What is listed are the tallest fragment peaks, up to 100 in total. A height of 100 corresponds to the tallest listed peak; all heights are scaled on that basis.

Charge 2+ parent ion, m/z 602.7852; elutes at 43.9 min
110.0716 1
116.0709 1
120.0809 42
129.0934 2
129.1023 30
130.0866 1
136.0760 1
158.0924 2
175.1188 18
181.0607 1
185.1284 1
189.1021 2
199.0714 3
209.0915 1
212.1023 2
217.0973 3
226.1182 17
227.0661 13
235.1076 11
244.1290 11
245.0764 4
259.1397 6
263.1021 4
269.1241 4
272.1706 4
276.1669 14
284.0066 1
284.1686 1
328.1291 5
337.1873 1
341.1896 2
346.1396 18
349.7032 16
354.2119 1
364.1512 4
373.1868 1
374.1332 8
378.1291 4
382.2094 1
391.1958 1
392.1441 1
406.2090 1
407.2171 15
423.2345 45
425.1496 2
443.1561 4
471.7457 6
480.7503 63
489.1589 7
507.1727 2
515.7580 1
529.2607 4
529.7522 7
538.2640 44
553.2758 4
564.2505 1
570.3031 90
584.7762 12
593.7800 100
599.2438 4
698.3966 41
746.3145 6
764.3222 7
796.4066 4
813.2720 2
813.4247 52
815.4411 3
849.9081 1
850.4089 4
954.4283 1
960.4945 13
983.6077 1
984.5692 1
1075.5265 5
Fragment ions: immonium F (120.08); y1-17 (158.09); y1 (175.12); b2-18 (227.07); internal N(deam)F-28 (235.11); internal DK (244.13); b2 (245.08); y2-17 (259.14); internal N(deam)F (263.10); y2 (276.17); y5-17^2 (341.19); y5^2 (349.70); a3 (364.15); b3-18 (374.13); internal N(deam)FD (378.13); internal FDK (391.20); b3 (392.14); y3-17 (406.21); y6^2 (407.22); y3 (423.23); y7-18^2 (471.75); y7^2 (480.75); b4-18 (489.16); b4 (507.17); y8-18^2 (529.26); y8-17^2 (529.75); y8^2 (538.26); y4-17 (553.28); y4 (570.30); p-18^2 (593.78); y5 (698.40); b6-18 (764.32); y6 (813.42); y7 (960.49); y8 (1075.53)
ID: EN(deam)FDKFFTR
Reliability: high
PTMs: deamidation on N2; Elemental formula: C56H77N13O17; Bonds covered: 8 of 8; Order not shown by the fragments: none

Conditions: Sample: Homo sapiens. The peptide ions were fragmented by HCD.